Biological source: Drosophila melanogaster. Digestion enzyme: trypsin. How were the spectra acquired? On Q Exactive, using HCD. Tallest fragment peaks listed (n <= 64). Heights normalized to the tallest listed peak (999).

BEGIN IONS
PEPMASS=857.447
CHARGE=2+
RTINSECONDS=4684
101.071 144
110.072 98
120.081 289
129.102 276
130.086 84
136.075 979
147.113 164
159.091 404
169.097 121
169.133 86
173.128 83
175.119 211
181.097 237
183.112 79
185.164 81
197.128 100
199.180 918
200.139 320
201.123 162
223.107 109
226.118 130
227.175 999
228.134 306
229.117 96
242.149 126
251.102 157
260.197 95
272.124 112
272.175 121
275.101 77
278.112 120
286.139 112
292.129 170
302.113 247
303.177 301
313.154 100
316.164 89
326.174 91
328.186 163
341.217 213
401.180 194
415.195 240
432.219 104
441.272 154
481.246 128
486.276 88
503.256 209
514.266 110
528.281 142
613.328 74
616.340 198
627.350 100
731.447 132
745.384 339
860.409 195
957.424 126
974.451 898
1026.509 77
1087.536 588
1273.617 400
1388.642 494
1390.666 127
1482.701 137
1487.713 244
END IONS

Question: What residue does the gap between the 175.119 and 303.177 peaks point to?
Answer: The interval measures 128.058 and matches glutamine (Q), residue mass 128.059.

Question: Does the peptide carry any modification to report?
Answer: No, there is none to report.

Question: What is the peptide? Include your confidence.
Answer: {"ILVDWINDELAEQR": 0.99}

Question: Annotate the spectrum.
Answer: {"175.119": "y1 +R", "303.177": "y2 +Q", "432.219": "y3 +E", "503.256": "y4 +A", "616.340": "y5 +L", "745.384": "y6 +E", "860.409": "y7 +D", "974.451": "y8 +N", "1087.536": "y9 +I", "1273.617": "y10 +W", "1388.642": "y11 +D", "1487.713": "y12 +V", "227.175": "b2 +IL", "441.272": "b4 +VD", "627.350": "b5 +W", "415.195": "y3-17", "957.424": "y8-17", "199.180": "a2", "200.139": "int. IN-28", "228.134": "int. IN", "302.113": "int. DW", "328.186": "int. LVD", "401.180": "int. VDW", "514.266": "int. LVDW", "101.071": "immonium Q", "159.091": "immonium W"}

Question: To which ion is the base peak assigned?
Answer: You are looking at b2 at m/z 227.175, which corresponds to the first 2 residues (IL), charge 1+.

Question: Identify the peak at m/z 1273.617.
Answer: At m/z 1273.617 the ion is y10, which denotes the last 10 residues (WINDELAEQR), charge 1+.

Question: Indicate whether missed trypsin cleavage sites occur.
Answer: Missed cleavages: none.